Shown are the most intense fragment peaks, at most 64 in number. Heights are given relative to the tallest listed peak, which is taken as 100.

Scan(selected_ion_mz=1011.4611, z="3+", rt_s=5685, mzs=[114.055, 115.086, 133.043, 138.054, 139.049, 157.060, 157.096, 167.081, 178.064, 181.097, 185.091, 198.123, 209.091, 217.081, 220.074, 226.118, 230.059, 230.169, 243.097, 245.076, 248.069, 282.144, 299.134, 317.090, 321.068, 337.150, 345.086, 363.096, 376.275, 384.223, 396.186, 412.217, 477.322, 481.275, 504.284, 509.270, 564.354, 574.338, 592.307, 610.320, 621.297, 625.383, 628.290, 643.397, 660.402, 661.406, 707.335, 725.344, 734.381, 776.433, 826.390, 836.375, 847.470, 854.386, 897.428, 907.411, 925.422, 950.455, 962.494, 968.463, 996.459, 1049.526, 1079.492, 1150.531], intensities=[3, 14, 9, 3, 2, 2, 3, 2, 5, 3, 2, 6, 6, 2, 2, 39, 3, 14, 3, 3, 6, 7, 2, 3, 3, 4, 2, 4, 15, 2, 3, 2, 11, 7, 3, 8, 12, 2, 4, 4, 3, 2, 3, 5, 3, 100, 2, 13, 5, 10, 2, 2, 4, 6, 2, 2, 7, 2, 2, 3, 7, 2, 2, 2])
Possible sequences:
1. [Acetyl]-AEPQPPSGGLTDEAALSC[Carbamidomethyl]C[Carbamidomethyl]SDADPSTK[TMT6plex] [0.90]
Modifications: acetylation on the N-terminus, carbamidomethylation on C18, carbamidomethylation on C19 and a TMT 6/10/11-plex tag on K27; Molecular formula: C121[13C]4H199N32[15N]O50S2; Mass error: +0.8 ppm; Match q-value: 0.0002; Order not shown by the fragments: P3-C19
Peak assignments:
376.275 y1
477.322 y2
564.354 y3
661.406 y4
776.433 y5
847.470 y6
962.494 y7
1049.526 y8
114.055 b1
243.097 b2
643.397 y4-H2O
282.144 internal PPS
299.134 internal PSGG
345.086 internal C[Carbamidomethyl]SD-H2O
363.096 internal C[Carbamidomethyl]SD
396.186 internal PPSGG
412.217 internal PSGGL
509.270 internal PPSGGL
133.043 imm(C(cam))
230.169 intact tag

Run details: Taxonomy: Homo sapiens. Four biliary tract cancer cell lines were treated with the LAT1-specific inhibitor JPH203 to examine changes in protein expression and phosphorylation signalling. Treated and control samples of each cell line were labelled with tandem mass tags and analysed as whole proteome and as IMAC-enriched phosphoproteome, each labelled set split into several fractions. Experimental condition: strain: KKU-213; material: biliary tract cancer cells; extract: whole proteome. The peptides come from proteins digested with trypsin. Spectra from Q Exactive.